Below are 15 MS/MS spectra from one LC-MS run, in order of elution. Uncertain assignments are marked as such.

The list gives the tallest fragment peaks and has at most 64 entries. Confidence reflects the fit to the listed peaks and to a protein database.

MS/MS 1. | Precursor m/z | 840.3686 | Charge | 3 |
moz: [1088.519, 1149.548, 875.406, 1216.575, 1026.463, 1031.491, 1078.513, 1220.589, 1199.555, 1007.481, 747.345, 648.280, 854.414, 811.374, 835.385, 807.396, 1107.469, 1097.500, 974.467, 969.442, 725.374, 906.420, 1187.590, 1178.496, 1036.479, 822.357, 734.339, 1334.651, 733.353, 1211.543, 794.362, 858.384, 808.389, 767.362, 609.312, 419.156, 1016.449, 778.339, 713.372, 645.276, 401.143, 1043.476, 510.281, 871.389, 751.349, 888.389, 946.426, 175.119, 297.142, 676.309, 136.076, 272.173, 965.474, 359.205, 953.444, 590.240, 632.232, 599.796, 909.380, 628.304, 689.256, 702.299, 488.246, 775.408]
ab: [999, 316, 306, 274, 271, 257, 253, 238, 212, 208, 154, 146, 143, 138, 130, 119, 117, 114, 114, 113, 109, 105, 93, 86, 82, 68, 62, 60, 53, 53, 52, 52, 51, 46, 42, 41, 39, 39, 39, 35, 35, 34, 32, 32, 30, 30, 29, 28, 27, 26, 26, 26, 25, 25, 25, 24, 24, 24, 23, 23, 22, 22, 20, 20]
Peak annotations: y1 +R (175.119), y4 +PHT (510.281), y7 +GAS (725.374), y8 +E (854.414), y9 +D (969.442), y10 +G (1026.463), y11 +A (1097.500), y12 +N (1211.543), b12 (1178.496)
Peptide: SNFDFHSGGSAAQNAGDEGASPHTR with an M+2 precursor [90%]
Bonds covered: 9 of 24 | From protein: Uncharacterized protein (BN1205_045230, V4ZLT7) | Protein positions: 234-258

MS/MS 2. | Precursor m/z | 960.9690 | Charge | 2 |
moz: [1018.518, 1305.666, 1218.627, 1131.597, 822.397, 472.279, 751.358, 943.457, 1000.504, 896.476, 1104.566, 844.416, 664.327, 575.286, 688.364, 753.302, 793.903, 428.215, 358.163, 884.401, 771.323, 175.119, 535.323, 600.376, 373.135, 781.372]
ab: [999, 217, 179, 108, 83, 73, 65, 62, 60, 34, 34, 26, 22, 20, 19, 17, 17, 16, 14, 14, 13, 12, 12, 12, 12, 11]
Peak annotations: y1 +R (175.119), y6 (664.327), y7 +S (751.358), y8 +A (822.397), y10 +PV (1018.518), y11 +L (1131.597), y12 +S (1218.627), y13 +S (1305.666), b3 +LED (358.163), y10-H2O (1000.504), b7-H2O (771.323), b8-H2O (884.401), DEQ internal (373.135)
Peptide: LEDEQSSLPVASSTVSDR with an M+1 precursor [99%]
Bonds covered: 9 of 17

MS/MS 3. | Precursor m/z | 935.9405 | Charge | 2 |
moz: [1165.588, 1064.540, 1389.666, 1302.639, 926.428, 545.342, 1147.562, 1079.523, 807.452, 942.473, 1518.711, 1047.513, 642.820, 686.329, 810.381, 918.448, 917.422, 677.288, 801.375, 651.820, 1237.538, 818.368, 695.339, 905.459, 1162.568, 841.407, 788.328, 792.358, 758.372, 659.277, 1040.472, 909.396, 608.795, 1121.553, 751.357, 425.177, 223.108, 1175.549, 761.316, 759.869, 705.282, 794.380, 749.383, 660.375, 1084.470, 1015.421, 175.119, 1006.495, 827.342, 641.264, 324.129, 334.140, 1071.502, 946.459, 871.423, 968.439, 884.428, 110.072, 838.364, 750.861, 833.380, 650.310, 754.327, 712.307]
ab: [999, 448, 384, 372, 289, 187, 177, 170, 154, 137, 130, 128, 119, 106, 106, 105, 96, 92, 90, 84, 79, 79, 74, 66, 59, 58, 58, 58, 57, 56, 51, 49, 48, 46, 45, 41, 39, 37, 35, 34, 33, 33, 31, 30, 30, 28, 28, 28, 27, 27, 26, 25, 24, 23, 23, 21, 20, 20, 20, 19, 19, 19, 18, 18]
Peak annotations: y1 +R (175.119), y5 (545.342), y6 +D (660.375), y7 +F (807.452), y9 +QE (1064.540), y10 +T (1165.588), y11 +H (1302.639), y11^2 (651.820), y12 +S (1389.666), y12^2 (695.339), y13 +E (1518.711), y13^2 (759.869), y14^2 +T (810.381), b6 (705.282), y9-NH3 (1047.513), y10-H2O (1147.562), y11-H2O^2 (642.820), y12-H2O^2 (686.329), y13-H2O^2 (750.861), y13-NH3^2 (751.357), y14-H2O^2 (801.375), b3-H2O (334.140), b7-H2O (788.328), a2 (223.108), a6 (677.288), parent-H2O^2 (926.428), Imm-H (110.072)
Peptide: SYTESHTQEFDSVAIR with an M+1 precursor [99%]
Bonds covered: 10 of 15

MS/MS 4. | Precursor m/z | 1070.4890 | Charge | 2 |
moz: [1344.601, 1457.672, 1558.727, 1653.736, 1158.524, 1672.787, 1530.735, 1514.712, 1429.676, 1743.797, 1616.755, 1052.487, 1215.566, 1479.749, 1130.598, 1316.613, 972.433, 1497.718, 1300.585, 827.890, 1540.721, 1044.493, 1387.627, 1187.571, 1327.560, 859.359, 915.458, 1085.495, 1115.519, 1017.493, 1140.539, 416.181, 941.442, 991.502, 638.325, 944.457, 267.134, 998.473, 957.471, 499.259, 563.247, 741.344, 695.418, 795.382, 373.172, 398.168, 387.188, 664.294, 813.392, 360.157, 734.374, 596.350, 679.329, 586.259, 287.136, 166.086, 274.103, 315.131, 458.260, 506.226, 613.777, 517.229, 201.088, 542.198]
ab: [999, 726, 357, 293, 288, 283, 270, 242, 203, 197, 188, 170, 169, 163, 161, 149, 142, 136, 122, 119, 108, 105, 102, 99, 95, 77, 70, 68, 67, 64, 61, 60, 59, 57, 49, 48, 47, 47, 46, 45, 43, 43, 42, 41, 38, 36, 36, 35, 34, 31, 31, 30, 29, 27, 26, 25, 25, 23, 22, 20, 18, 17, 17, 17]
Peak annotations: y1 +F (166.086), y2 +T (267.134), y8 (795.382), y16 (1653.736), y18^2 +DL (941.442), b4 (373.172), b9 (915.458), b10 +E (1044.493), b11 +N (1158.524), b12 +G (1215.566), b13 +E (1344.601), b14 +L (1457.672), b15 +T (1558.727), b17 +GG (1672.787), b18 +A (1743.797), y5-H2O (506.226), y6-H2O (563.247), y7-H2O (664.294), b8-H2O (741.344), b11-H2O (1140.539), b13-NH3 (1327.560), b15-H2O (1540.721), b17-H2O^2 (827.890), a12 (1187.571), a13 (1316.613), a15 (1530.735), AE internal (201.088), SAD internal (274.103), TGGA internal (287.136), GGAE internal (315.131), SADL internal (387.188)
Peptide: VSADLSADRENGELTGGAETF with an M+1 precursor [90%]
Bonds covered: 14 of 20

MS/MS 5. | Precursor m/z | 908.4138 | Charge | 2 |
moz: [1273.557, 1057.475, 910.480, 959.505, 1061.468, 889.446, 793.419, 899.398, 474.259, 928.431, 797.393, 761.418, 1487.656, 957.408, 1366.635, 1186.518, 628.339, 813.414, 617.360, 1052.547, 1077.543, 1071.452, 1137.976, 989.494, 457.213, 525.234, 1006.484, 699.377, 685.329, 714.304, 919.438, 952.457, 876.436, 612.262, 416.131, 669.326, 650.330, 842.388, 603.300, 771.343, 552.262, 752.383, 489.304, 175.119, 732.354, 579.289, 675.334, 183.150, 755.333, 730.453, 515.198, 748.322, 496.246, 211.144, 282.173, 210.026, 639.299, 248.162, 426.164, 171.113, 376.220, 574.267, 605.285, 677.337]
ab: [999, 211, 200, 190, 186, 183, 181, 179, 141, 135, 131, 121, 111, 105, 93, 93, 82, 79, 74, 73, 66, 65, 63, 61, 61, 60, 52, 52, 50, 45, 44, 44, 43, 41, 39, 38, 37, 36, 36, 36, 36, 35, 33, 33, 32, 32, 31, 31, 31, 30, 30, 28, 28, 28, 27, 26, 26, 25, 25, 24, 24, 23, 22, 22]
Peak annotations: y1 +R (175.119), y4 +FEQ (579.289), y5 +A (650.330), y6 +F (797.393), y7 +M (928.431), y8 +E (1057.475), y9 +E (1186.518), y10 +S (1273.557), b4-NH3 (426.164), b5-NH3 (525.234), b6-NH3 (612.262), parent-NH3^2 (899.398)
Peptide: QAENVSEEMFAFEQR with an M+1 precursor [95%]
Bonds covered: 8 of 14 | From protein: DnaJ domain-containing protein (TGVEG_246340, V4ZGA6) | Protein positions: 450-464

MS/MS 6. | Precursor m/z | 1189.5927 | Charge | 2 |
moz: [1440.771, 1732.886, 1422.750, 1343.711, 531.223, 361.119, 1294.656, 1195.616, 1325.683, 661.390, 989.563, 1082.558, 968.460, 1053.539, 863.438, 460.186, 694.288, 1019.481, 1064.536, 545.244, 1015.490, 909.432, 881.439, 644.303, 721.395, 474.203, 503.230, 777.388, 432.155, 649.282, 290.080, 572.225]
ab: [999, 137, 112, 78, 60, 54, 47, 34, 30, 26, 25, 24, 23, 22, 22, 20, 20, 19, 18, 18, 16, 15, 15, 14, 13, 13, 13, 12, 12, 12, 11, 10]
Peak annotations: y6 (661.390), y9 +NTL (989.563), y12 +PQE (1343.711), y13 +P (1440.771), y15 +YE (1732.886), b4 (460.186), b5 +A (531.223), b6 +I (644.303), y13-H2O (1422.750), a5 (503.230), C[Carbamidomethyl]E internal (290.080), C[Carbamidomethyl]EA internal (361.119), C[Carbamidomethyl]EAI internal (474.203)
Peptide: AVC[Carbamidomethyl]EAIYEPPQENTLTSLNVK with an M+2 precursor [90%]
Bonds covered: 7 of 20 | From protein: NPL4 family protein (BN1205_018790, B9PI69) | Protein positions: 241-261

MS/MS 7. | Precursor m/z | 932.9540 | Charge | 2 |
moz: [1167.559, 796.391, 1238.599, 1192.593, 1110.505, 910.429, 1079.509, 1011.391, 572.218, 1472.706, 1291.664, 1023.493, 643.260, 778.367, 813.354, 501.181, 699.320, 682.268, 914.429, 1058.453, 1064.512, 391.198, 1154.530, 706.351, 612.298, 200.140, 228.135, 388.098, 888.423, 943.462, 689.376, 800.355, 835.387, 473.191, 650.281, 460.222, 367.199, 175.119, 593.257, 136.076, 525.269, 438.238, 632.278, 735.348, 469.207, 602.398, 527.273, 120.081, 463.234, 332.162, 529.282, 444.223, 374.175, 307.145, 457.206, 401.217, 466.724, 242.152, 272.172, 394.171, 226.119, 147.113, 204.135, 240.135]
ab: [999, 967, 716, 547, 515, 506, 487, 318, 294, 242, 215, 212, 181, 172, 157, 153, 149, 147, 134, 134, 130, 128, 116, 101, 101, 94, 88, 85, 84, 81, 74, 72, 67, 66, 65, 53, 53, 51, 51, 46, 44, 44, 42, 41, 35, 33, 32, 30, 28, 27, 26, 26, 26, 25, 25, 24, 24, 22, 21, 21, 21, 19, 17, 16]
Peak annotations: y1 +K (147.113), y2 +G (204.135), y3 +Y (367.199), y4 +A (438.238), y5 +S (525.269), y6 +S (612.298), y7 +S (699.320), y8 +P (796.391), y9 +N (910.429), y10 +L (1023.493), y12 +GS (1167.559), y13 +A (1238.599), y15 +SF (1472.706), b2 +NL (228.135), b3 +Y (391.198), y8-H2O (778.367), b3-NH3 (374.175), b4-H2O (460.222), b7-H2O (735.348), a2 (200.140), YSFA internal (469.207), PSSSAY internal (593.257), Imm-F (120.081), Imm-Y (136.076)
Peptide: NLYSFAGSLNPSSSAYGK with an M+2 precursor [99%]
Bonds covered: 14 of 17 | From protein: Putative syntaxin 5 (BN1205_067660, B9PMQ7) | Protein positions: 152-169

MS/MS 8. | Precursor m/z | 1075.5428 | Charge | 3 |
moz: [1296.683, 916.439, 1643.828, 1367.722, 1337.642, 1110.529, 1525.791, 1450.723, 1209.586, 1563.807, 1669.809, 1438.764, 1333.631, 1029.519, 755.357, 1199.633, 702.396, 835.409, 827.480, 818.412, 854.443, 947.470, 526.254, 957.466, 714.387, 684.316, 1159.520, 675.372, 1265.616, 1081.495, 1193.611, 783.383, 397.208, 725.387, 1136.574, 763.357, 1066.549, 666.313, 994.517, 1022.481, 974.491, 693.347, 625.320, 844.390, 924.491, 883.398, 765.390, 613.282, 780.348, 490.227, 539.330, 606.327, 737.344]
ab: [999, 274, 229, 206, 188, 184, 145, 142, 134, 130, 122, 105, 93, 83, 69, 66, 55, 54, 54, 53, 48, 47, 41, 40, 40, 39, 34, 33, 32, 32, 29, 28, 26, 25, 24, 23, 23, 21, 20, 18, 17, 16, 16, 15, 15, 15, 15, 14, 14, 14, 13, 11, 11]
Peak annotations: y7 (818.412), y8 +E (947.470), y9 +Y (1110.529), y10 +V (1209.586), y11 +Q (1337.642), y12 +I (1450.723), y13 +L (1563.807), b5 (606.327), b6 +S (693.347), b8 +TY (957.466), b10 +SD (1159.520), b14^2 (780.348)
Peptide: KTQTFSTYSDNQSAVLIQVYEGERPMTK with an M+3 precursor [90%]
Bonds covered: 12 of 27 | From protein: Chaperonin protein BiP (BN1205_095730, A0A0F7V8D8) | Protein positions: 454-481

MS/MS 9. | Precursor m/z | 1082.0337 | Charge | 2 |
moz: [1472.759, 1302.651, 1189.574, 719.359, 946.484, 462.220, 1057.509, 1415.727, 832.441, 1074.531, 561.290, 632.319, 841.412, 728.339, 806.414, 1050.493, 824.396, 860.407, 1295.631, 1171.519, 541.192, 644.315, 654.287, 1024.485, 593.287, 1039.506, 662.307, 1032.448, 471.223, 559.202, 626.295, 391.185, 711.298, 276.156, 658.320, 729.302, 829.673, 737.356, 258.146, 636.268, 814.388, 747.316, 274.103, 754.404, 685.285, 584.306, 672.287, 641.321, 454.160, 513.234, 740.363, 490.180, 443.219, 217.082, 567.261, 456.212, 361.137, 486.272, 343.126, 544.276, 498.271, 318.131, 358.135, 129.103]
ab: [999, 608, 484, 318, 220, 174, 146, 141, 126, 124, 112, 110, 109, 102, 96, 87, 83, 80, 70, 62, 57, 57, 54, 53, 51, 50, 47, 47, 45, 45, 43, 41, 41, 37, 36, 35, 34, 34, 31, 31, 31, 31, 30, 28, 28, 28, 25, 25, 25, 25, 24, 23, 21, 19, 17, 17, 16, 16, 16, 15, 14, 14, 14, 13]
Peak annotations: y2 +EK (276.156), y3 +D (391.185), y4 +A (462.220), y5 +V (561.290), y6 +A (632.319), y7 +S (719.359), y8 +I (832.441), y9 +N (946.484), y10 +Q (1074.531), y11 +D (1189.574), y12 +L (1302.651), y13 +L (1415.727), y14 +G (1472.759), b2 +SE (217.082), b3 +T (318.131), b5 +GD (490.180), b8 +SLG (747.316), b9 +L (860.407), y1-H2O (129.103), y2-H2O (258.146), y10-NH3 (1057.509), b6-H2O (559.202), b7-H2O (672.287), b8-H2O (729.302), TGD internal (274.103), DQN internal (358.135), TGDS internal (361.137), LDQN internal (471.223)
Peptide: SETGDSLGLLDQNISAVADEK with an M+1 precursor [99%]
Bonds covered: 16 of 20 | From protein: Transmembrane protein (BN1205_056640, V4ZDB4) | Protein positions: 307-327

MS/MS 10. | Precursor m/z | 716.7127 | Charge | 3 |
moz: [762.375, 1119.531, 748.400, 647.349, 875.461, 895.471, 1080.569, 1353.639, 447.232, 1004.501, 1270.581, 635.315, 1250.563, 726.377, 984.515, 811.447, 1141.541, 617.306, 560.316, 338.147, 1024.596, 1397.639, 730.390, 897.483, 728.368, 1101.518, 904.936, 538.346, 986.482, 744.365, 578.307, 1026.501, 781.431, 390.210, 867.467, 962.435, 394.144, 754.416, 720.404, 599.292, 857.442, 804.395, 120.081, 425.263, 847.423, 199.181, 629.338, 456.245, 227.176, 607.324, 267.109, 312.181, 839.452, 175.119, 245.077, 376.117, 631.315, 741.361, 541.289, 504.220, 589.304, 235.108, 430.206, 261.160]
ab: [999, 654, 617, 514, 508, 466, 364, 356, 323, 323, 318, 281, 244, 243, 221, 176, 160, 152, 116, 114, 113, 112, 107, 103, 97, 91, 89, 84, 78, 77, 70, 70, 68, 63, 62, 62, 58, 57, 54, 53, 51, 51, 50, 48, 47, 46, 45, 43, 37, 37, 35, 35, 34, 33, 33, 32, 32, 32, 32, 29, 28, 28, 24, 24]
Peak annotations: y1 +R (175.119), y2 +H (312.181), y3 +L (425.263), y4 +L (538.346), y6 +SE (754.416), y7 +G (811.447), y8 +C[Trioxidation] (962.435), y11 +PFF (1353.639), y15^2 (904.936), b2 +II (227.176), b13^2 (741.361), y4-NH3^2 (261.160), a2 (199.181), Imm-F (120.081)
Peptide: IILPTEKPFFC[Trioxidation]GSELLHR [40%]

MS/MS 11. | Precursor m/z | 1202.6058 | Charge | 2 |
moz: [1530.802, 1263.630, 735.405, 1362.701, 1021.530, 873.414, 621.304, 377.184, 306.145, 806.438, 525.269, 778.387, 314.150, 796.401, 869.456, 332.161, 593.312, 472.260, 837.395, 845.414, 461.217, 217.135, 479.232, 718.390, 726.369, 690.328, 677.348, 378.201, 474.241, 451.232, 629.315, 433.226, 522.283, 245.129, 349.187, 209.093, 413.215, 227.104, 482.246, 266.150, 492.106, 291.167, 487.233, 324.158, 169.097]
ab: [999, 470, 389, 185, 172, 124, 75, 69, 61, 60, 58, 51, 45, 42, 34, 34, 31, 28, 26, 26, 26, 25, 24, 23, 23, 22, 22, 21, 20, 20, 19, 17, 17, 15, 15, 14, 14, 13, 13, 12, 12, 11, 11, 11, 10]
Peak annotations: y3 +SGK (291.167), y4 +S (378.201), y5 +F (525.269), y7 +PL (735.405), y8 +A (806.438), y11 +GGT (1021.530), y15 (1263.630), y16 +V (1362.701), y18 +PA (1530.802), b2 +EP (227.104), b3 +P (324.158), b8 (873.414), y7-NH3 (718.390), b2-H2O (209.093), b3-H2O (306.145), b4-H2O (377.184), b5-H2O (474.241), b6-H2O (621.304), PA internal (169.097), PF-CO internal (217.135), PF internal (245.129), PPA internal (266.150), PFS-H2O internal (314.150), PFS internal (332.161), PFSF internal (479.232)
Peptide: EPPAPFSFPAVGGGAGGTAPLFSSGK with an M+1 precursor [90%]
Bonds covered: 11 of 25 | From protein: Putative proteophosphoglycan 5, related protein (BN1205_045625, V5BCF9) | Protein positions: 633-658

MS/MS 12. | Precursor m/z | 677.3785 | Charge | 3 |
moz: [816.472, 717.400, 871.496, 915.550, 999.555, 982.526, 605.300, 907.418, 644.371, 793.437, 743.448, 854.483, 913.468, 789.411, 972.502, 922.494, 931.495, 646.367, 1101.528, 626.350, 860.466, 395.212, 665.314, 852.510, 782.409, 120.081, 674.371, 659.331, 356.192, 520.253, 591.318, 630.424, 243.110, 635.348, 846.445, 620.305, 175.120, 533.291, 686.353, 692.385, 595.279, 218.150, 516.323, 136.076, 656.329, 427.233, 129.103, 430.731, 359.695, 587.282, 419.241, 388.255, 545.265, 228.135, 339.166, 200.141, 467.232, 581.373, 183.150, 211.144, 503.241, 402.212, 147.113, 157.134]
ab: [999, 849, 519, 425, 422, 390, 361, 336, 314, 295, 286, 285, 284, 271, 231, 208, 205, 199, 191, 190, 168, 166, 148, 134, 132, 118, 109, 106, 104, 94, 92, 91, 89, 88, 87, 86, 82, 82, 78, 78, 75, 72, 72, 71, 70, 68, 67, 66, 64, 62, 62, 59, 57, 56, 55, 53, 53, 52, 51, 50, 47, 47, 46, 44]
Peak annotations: y1 +K (147.113), y2 +A (218.150), y4 +AV (388.255), y5 +Q (516.323), y6 +Q (644.371), y7 +V (743.448), y8 +Q (871.496), y9 +Q (999.555), b6 (605.300), b8 +IA (789.411), b9 +A (860.466), b10 +A (931.495), y1-H2O (129.103), y2-H2O (200.141), y8-NH3 (854.483), y9-NH3 (982.526), b6-H2O (587.282), b10-H2O (913.468), VQQ internal (356.192), AVQQ internal (427.233)
Peptide: LM[Oxidation]STGVIAAAVQQVQQAVAK with an M+1 precursor [99%]
Bonds covered: 12 of 19

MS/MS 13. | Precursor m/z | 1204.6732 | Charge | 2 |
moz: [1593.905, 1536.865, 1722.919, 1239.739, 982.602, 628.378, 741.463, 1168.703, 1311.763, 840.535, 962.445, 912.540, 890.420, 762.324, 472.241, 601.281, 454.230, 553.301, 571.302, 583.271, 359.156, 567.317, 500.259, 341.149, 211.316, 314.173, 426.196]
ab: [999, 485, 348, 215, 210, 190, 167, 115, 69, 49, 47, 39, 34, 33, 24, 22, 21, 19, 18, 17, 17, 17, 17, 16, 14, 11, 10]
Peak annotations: y6 (628.378), y7 +L (741.463), y8 +V (840.535), y10 +AA (982.602), y12 +SV (1168.703), y13 +A (1239.739), y16 +PEA (1536.865), y17 +G (1593.905), y18 +E (1722.919), b6 (571.302), b6-H2O (553.301), AEL internal (314.173), SAAE internal (359.156)
Peptide: LVSAAELEGPEAASVAAVLPSLVGR with an M+2 precursor [90%]
Bonds covered: 10 of 24

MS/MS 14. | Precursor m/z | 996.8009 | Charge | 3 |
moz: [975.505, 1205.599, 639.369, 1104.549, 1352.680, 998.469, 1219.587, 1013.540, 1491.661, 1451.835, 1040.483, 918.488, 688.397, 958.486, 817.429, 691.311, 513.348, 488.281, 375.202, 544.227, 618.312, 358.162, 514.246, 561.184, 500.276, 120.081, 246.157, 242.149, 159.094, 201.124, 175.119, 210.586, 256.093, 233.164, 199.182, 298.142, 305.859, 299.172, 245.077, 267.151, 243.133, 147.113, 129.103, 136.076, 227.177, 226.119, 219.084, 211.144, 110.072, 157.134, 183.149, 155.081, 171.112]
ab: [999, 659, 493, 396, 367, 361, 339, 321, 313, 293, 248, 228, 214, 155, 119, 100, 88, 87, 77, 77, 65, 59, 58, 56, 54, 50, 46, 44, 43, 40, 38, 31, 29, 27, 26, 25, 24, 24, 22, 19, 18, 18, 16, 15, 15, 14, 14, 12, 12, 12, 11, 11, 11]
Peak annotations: y1 +R (175.119), y2 +A (246.157), y3 +E (375.202), y4 +L (488.281), y6 +SL (688.397), y7 +E (817.429), y8 +T (918.488), y9 +G (975.505), y10 +E (1104.549), y11 +T (1205.599), y12 +F (1352.680), b3 +VEE (358.162), y9-NH3 (958.486), a2 (201.124), VA internal (171.112), LL-CO internal (199.182), LL internal (227.177), EL internal (243.133), ED internal (245.077), Imm-F (120.081)
Peptide: VEEASAEDVAEDELFFTEGTESLLEAR with an M+2 precursor [90%]
Bonds covered: 12 of 26 | From protein: U4/U6 small nuclear ribonucleoprotein, putative (BN1205_103410, B9QJJ0) | Protein positions: 151-177

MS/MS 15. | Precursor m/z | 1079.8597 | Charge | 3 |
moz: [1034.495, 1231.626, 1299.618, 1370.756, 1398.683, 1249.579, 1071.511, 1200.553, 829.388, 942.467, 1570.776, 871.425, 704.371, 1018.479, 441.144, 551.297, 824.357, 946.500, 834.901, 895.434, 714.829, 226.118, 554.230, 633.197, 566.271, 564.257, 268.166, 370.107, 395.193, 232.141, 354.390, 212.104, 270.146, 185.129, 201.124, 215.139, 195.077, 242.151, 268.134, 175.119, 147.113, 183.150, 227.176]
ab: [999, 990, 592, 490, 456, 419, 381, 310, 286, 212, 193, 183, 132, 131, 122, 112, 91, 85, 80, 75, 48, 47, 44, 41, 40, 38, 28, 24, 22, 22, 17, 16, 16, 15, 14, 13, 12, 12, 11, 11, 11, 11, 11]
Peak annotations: y1 +R (175.119), y5 (551.297), y7 +YD (829.388), y8 +I (942.467), y9 +E (1071.511), y10 +E (1200.553), y11 +V (1299.618), y12 +V (1398.683), b3 +GLP (268.166), b6-H2O (566.271), LGA internal (242.151)
Peptide: GLPQMGTLGAGN[Deamidated]HYAEIQVVEEIYDAYAAR [55%]; or GLPQMGTLGAGNHYAEIQVVEEIYDAYAAR with an M+1 precursor [25%]; or GLPQMGTLGAGNHYAEIQ[Deamidated]VVEEIYDAYAAR [10%]
A deamidated peptide is hard to tell from a heavier isotope of the unmodified one.
From protein: RNA-splicing ligase RtcB homolog (BN1205_040730, A0A0F7UU90) | Protein positions: 229-258

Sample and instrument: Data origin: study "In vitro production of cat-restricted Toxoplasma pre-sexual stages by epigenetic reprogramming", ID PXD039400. Organisms in this study: Homo sapiens and Toxoplasma gondii RH. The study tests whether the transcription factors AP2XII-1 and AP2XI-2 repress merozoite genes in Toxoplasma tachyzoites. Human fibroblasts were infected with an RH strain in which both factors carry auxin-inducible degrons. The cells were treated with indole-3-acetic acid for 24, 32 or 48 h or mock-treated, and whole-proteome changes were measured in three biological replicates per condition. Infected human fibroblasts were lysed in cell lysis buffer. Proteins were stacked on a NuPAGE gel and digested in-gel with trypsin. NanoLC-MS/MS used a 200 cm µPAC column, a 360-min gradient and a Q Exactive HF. Peptides were produced with trypsin as the protease. The mass spectrometer was Q Exactive HF.